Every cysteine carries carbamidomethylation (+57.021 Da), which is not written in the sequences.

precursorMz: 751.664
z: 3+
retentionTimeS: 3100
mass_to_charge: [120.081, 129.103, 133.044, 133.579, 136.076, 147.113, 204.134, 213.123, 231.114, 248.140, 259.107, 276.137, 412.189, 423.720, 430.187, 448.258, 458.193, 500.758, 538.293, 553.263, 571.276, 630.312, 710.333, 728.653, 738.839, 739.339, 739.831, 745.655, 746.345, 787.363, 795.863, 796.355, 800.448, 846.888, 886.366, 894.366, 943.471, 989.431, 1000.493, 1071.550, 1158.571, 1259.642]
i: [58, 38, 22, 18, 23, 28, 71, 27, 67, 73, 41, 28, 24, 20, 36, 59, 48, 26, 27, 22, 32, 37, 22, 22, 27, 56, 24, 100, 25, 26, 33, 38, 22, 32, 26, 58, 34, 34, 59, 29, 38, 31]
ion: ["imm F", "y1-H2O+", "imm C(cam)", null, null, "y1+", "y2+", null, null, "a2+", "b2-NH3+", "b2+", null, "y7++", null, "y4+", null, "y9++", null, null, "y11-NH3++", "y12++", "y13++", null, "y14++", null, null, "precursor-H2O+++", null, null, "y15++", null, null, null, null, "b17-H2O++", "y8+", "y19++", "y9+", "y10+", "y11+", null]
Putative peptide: QFGDNTNGCTSAGPHFNPFGK
How sure: high
Next best: none found
Chemical formula: C97H137N29O32S | Matched intensity: 62% | Bonds covered: 13 of 20 | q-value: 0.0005 | From protein: Superoxide dismutase [Cu-Zn] (sodC, Q877B5) | Location: 50-70 | Neutral mass: 2251.970 Da | Order not fixed by the main ion series: Q1-F2, G3-T6, H15-N17, P18-F19

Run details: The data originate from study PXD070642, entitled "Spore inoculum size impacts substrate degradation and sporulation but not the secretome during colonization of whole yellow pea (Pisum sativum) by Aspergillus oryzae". Species listed for the study: Lathyrus oleraceus and Aspergillus oryzae RIB40. Sample conditions: material: aqueous extract of colonized pea; time: 7 days; medium: whole yellow pea (solid-state fermentation). For digestion, trypsin was used. Analysis was carried out on Orbitrap Exploris 480.